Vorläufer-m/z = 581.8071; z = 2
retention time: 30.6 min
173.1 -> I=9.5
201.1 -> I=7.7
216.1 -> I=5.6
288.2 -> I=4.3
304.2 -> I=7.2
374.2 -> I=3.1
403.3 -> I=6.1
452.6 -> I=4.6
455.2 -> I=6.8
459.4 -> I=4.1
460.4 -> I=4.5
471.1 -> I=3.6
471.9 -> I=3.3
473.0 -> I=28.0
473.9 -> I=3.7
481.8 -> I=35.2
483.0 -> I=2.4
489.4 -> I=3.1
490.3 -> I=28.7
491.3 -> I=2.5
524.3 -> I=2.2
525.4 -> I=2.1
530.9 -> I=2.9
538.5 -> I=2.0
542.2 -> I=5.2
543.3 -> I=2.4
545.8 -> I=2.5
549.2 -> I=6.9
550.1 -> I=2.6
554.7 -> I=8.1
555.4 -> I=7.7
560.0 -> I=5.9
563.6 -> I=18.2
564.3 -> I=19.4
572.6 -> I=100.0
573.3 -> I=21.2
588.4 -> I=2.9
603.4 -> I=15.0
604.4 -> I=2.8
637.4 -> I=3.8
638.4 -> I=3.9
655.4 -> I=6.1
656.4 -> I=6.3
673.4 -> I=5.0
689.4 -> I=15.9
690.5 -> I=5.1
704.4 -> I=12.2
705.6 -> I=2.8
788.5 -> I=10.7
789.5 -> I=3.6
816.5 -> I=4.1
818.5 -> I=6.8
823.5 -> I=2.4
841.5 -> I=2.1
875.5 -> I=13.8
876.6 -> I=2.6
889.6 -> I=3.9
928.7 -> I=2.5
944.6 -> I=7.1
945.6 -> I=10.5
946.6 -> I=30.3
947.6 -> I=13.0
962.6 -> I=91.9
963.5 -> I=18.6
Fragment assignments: y2 (304.2), y3 (403.3), y4 (490.3), y5 (603.4), y6 (704.4), y7 (818.5), y8 (875.5), y9 (962.6), y9 2+ (481.8), b2 (201.1), b3 (288.2), b7 (673.4), y9-H2O (944.6), y9-NH3 (945.6), y9-H2O 2+ (473.0), b6-H2O (542.2), b7-H2O (655.4), b7-NH3 (656.4), b9-H2O (841.5), a2 (173.1), precursor-H2O 2+ (572.6), y4 M+1 (491.3), y5 M+1 (604.4), y6 M+1 (705.6), y8 M+1 (876.6), y9 M+1 (963.5)
Ranked matches:
- SISGNTLSVER: 99%
Molecular formula: C47H83N15O19
Calculated mass: 1161.5990 Da
Matched intensity: 64%
Backbone bonds with an ion: 8 of 10
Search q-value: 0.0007
Taxon: Butyrivibrio fibrisolvens
Measured neutral mass: 1161.600 Da

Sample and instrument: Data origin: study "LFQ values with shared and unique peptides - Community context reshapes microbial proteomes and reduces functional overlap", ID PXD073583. Sample conditions: medium: YCFA medium. Enzyme: trypsin. Note that fragmentation was by CID. The fragment scans are low resolution (about ±0.5 m/z).